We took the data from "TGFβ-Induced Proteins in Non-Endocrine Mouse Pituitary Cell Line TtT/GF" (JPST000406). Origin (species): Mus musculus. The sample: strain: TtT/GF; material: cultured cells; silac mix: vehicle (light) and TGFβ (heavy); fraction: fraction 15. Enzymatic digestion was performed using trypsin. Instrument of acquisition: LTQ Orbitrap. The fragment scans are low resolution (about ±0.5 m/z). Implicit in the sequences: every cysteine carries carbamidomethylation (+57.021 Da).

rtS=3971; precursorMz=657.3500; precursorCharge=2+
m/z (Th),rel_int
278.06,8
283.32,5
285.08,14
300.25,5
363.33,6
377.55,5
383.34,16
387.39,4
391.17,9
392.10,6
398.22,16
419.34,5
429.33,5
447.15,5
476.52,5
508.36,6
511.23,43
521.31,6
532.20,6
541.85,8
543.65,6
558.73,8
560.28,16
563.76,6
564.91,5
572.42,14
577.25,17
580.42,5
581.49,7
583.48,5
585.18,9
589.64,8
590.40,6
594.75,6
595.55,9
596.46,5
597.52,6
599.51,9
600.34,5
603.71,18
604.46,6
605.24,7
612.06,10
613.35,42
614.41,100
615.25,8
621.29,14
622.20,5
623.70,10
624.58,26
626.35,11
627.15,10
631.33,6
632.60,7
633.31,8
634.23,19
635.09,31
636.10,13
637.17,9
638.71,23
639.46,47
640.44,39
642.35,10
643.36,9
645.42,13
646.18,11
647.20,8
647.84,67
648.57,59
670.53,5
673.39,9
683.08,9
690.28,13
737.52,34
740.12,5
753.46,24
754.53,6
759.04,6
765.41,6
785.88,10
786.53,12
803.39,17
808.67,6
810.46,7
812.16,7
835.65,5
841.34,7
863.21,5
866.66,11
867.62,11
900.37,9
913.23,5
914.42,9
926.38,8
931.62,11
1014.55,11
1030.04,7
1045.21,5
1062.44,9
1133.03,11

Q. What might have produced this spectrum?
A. AVENYLIQMAR[Label:13C(6)]
Assignment confidence: 0.99

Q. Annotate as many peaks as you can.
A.
  383.34 y3 +MAR[Label:13C(6)]
  511.23 y4 +Q
  737.52 y6 +LI
  900.37 y7 +Y
  1014.55 y8 +N
  572.42 y9^2+ +E
  300.25 b3 +AVE
  577.25 b5 +NY
  690.28 b6 +L
  803.39 b7 +I
  931.62 b8 +Q
  1062.44 b9 +M
  560.28 b5-NH3
  673.39 b6-NH3
  914.42 b8-NH3
  648.57 precursor-H2O^2+

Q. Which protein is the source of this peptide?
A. Programmed cell death protein 5 (Pdcd5, P56812), residues 69 to 79.

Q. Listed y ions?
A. y3, y4, y6, y7, y8 and y9.

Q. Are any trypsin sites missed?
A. No.

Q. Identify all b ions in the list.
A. b3, b5, b6, b7, b8 and b9.